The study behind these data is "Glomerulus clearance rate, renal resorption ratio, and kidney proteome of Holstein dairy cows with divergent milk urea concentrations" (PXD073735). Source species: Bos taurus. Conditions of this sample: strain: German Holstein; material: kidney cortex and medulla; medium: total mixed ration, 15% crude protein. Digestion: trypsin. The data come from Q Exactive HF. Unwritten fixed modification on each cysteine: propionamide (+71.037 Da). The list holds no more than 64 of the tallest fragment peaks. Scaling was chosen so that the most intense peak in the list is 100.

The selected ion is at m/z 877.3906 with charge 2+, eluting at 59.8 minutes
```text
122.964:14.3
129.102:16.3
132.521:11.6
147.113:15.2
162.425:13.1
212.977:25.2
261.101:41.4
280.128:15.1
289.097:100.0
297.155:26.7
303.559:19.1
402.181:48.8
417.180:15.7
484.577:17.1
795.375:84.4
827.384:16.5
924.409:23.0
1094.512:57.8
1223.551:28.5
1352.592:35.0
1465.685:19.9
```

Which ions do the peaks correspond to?
| m/z | ion |
|---|---|
| 147.113 | y_1 |
| 795.375 | y_6 |
| 924.409 | y_7 |
| 1094.512 | y_9 |
| 1223.551 | y_10 |
| 1352.592 | y_11 |
| 1465.685 | y_12 |
| 289.097 | b_2 |
| 402.181 | b_3 |
| 129.102 | y_1-H2O |
| 261.101 | a_2 |
| 417.180 | internal-CLE |

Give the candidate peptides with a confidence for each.
NCLEEGLEPTCFEK
Confidence: 99%